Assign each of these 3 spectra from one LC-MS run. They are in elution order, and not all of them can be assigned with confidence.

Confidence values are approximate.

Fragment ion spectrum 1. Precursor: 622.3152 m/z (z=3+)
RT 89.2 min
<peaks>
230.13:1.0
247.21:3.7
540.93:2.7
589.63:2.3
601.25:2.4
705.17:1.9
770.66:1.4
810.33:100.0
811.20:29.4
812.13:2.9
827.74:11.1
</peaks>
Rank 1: no reliable match

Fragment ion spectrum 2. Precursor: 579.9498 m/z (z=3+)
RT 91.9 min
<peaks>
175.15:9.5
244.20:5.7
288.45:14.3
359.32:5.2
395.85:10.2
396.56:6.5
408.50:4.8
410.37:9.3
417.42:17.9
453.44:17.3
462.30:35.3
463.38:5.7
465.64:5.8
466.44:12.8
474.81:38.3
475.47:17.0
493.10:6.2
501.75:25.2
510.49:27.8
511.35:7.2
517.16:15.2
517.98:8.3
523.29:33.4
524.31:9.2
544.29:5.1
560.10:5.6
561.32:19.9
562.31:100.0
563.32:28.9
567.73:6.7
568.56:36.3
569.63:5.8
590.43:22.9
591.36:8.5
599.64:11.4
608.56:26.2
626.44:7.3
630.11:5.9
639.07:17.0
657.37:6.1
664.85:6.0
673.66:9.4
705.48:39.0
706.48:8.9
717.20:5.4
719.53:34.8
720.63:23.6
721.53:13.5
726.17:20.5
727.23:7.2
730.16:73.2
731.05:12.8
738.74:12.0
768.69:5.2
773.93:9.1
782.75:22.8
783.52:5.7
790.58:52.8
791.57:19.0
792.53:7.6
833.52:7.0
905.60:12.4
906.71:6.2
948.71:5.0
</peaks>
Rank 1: YVM(+15.99)LPVADQDQC(+71.04)IR
Estimated probability: 75%
Marked peaks:
175.15 → y1
288.45 → y2
462.30 → y3
590.43 → y4
705.48 → y5
833.52 → y6
417.42 → y6 2+
474.81 → y7 2+
510.49 → y8 2+
560.10 → y9 2+
608.56 → y10 2+
738.74 → y12 2+
410.37 → b3
523.29 → b4
719.53 → b6
790.58 → b7
395.85 → b7 2+
905.60 → b8
453.44 → b8 2+
639.07 → b11 2+
726.17 → b12 2+
782.75 → b13 2+
630.11 → b11-H2O 2+
463.38 → y3 M+1
524.31 → b4 M+1
591.36 → y4 M+1
706.48 → y5 M+1
791.57 → b7 M+1
906.71 → b8 M+1

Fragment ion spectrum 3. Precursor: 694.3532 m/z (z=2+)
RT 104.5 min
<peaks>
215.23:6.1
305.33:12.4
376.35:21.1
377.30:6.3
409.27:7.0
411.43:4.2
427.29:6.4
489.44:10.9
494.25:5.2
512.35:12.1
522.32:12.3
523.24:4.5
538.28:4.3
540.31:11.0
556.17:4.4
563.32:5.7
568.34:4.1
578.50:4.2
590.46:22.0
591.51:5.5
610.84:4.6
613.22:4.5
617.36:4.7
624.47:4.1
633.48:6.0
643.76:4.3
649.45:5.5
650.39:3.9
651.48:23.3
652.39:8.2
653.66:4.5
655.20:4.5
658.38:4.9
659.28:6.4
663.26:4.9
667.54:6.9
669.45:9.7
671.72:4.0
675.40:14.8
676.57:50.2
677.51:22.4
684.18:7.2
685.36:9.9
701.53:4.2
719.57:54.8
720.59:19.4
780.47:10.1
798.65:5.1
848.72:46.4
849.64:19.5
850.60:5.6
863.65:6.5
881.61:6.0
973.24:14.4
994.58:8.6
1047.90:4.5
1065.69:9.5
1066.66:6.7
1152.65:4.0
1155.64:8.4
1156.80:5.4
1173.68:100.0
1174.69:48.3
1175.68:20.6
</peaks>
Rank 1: TID(-18.01)DLEETLASAK
Estimated probability: 50%
Runners-up: TIDD(-18.01)LEETLASAK (confidence 40%)
Marked peaks for the first candidate:
305.33 → y3
376.35 → y4
489.44 → y5
590.46 → y6
719.57 → y7
848.72 → y8
1173.68 → y11
215.23 → b2
427.29 → b4
540.31 → b5
669.45 → b6
701.53 → y7-H2O
1155.64 → y11-H2O
409.27 → b4-H2O
522.32 → b5-H2O
651.48 → b6-H2O
780.47 → b7-H2O
881.61 → b8-H2O
994.58 → b9-H2O
1065.69 → b10-H2O
1152.65 → b11-H2O
512.35 → a5
685.36 → precursor-H2O 2+
377.30 → y4 M+1
523.24 → b5-H2O M+1
591.51 → y6 M+1
652.39 → b6-H2O M+1
720.59 → y7 M+1
849.64 → y8 M+1
1066.66 → b10-H2O M+1
1156.80 → y11-H2O M+1
1174.69 → y11 M+1

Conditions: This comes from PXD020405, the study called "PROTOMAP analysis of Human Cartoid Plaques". This one is from Homo sapiens. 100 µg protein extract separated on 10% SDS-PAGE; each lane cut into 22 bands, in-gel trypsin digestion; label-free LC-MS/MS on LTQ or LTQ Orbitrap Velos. Experimental condition: material: carotid atherosclerotic plaque tissue; clinical group: carotid atherosclerosis; method: SDS-PAGE in-gel tryptic digest, label-free LC-MS/MS; fraction: gel band 13. Peptides were produced with trypsin as the protease. MS2 fragmentation method: CID. Fragment masses are of low resolution, good to about 0.5 m/z.